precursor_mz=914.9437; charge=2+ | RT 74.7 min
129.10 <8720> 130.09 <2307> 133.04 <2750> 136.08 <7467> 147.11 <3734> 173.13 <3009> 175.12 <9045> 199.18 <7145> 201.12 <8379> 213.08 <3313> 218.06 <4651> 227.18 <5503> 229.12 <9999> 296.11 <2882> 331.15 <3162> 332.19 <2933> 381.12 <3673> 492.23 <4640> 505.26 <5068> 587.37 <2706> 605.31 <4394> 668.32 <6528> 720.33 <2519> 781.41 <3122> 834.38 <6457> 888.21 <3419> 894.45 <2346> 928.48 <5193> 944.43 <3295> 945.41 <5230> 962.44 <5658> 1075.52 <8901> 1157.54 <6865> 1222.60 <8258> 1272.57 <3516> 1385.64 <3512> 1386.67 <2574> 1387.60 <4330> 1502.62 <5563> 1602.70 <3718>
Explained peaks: 147.11: y1 | 332.19: y3 | 492.23: y4 | 605.31: y5 | 720.33: y6 | 834.38: y7 | 962.44: y8 | 1075.52: y9 | 1222.60: y10 | 1385.64: y11 | 1602.70: y13 | 227.18: b2 | 129.10: y1-H2O | 130.09: y1-NH3 | 201.12: y2-NH3 | 944.43: y8-H2O | 945.41: y8-NH3 | 199.18: a2 | 218.06: internal-GC[+57.0215] | 229.12: internal-DL | 331.15: internal-LGC[+57.0215] | 381.12: internal-GC[+57.0215]Y | 133.04: immonium C(cam) | 136.08: immonium Y
Match: LLGC[+57.0215]YFLQNDLC[+57.0215]NAK (0.99)
Theoretical neutral mass: 1827.8648 Da | Mass error: +4.4 ppm | Explained intensity: 65% | Bonds covered: 11 of 14 | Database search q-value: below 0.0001 | From protein: CSN8/PSMD8/EIF3K domain-containing protein (DPMN_188832, A0A9D4DRG1) | Location: 36-50 | Taxon: Dreissena polymorpha | Measured neutral mass: 1827.873 Da | Order taken from the database: G3-C4, N13-A14

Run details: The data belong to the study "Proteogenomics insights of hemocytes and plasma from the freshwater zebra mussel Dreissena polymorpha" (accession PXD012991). The sample comes from Dreissena polymorpha. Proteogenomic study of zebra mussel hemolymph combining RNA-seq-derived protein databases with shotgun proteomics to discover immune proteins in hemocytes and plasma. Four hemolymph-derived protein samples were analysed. Proteolytic enzyme: trypsin. Which instrument? Q Exactive.